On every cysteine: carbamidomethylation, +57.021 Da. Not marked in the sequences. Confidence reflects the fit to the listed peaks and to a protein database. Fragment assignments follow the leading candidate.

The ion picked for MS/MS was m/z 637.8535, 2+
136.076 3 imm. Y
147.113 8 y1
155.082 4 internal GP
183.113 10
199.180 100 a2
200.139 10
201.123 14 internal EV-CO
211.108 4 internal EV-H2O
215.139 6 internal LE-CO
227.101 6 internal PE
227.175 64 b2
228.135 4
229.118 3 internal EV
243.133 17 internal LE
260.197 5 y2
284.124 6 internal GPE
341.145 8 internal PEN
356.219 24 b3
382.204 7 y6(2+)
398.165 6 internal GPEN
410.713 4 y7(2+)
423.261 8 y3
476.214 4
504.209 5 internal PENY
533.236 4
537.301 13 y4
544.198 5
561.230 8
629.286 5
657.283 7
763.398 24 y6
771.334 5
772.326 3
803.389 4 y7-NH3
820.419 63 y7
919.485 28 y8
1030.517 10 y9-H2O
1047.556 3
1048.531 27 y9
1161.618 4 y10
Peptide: LLEVGPENYLK [0.99]
Mods: none | Molecular formula: C59H95N13O18 | Precursor error: +0.5 ppm | Protein match: NADH-quinone oxidoreductase subunit F (nuoF, Q1LPV8) | Observed mass: 1273.692 Da | Specificity: one end was not made by the enzyme | Order not shown by the fragments: P6-E7

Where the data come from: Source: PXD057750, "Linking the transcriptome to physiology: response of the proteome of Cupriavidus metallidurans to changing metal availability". Taxonomy: Cupriavidus metallidurans CH34. Conditions of this sample: medium: Tris-buffered mineral salt medium with sodium gluconate. enzyme=trypsin. Instrument: Orbitrap Exploris 480 (fragmentation by HCD).